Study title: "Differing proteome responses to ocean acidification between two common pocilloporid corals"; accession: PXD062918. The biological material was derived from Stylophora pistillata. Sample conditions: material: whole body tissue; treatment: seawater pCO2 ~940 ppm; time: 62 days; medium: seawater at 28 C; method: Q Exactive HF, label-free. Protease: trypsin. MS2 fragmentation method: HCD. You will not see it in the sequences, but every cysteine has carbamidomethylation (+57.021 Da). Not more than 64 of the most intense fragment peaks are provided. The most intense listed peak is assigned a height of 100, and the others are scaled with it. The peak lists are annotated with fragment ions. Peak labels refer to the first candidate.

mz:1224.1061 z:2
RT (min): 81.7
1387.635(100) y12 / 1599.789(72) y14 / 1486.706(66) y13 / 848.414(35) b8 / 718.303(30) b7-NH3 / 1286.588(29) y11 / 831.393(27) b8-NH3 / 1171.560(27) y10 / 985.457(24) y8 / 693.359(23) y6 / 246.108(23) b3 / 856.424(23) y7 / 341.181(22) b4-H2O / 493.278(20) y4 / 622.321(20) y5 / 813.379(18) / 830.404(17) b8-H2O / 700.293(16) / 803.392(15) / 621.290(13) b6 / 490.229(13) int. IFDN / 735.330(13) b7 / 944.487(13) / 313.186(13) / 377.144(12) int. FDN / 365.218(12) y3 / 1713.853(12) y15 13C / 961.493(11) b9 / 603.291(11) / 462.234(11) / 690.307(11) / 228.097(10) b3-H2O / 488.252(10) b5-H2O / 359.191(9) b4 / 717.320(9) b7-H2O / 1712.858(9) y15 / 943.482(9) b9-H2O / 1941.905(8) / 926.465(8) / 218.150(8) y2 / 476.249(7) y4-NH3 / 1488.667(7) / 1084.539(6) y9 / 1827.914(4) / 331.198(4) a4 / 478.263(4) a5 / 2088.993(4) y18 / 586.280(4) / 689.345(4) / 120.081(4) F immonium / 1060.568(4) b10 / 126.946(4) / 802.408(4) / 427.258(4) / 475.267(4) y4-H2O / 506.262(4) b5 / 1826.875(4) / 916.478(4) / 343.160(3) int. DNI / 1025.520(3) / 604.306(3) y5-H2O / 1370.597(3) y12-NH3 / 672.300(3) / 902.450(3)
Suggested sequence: SGTIFDNILVTDSVEYAEQFAK
Confidence: near certain, 99%
PTMs: none | Monoisotopic mass: 2446.1904 Da | Mass error: +3.0 ppm | Share of listed intensity explained: 82% | Observed mass: 2446.198 Da